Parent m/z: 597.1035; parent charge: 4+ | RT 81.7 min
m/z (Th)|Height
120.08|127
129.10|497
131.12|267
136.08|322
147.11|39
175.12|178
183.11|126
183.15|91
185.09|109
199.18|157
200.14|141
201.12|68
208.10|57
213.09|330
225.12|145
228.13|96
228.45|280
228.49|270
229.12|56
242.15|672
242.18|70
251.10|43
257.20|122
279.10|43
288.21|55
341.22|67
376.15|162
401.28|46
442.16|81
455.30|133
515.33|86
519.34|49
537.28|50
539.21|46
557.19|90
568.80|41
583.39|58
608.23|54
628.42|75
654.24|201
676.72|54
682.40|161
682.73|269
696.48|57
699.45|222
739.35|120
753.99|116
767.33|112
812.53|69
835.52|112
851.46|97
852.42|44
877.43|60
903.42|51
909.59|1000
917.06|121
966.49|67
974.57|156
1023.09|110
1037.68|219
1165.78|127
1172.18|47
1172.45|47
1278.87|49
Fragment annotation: imm(Y) at 136.08; y1 at 175.12; int(PD-CO) at 185.09; int(QV-CO) at 200.14; int(DI-CO) at 201.12; int(PD) at 213.09; b2-NH3 at 225.12; int(QV) at 228.13; int(DI) at 229.12; b2 at 242.15; int(KK) at 257.20; int(DY) at 279.10; y2 at 288.21; b3 at 341.22; int(PDY) at 376.15; y3 at 401.28; int(DYY) at 442.16; y8++ at 455.30; y4 at 515.33; y9++ at 519.34; int(PDYY) at 539.21; y10++ at 583.39; y5 at 628.42; int(PDYYD) at 654.24; y17+++ at 682.40; y17+++ M+1 at 682.73; y12++ at 696.48; y6 at 699.45; y13++ at 753.99; int(PDYYDI) at 767.33; y7 at 812.53; y14++ at 835.52; y8 at 909.59; y15++ at 917.06; y16++ at 974.57; y17++ at 1023.09; y9 at 1037.68; y10 at 1165.78; y11 at 1278.87
Candidate: IQVPDYYDIIKKPIALNIIR, very high, 99%
Modifications: none
Chemical formula: C113H185N27O29
Theoretical neutral mass: 2384.3832 Da
Precursor mass error: +0.7 ppm
Cleavages seen: 18 of 19
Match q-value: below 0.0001
Source protein: Bromodomain adjacent to zinc finger domain protein 1A (BAZ1A, Q9NRL2)
Position in protein: 1461-1480
Taxon: Homo sapiens
Observed mass: 2384.385 Da
Residues the ladder does not order: I1-Q2

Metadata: The sample is from Homo sapiens. Proteins were proteolysed with trypsin. Fragmentation: HCD; instrument: Orbitrap Exploris 480.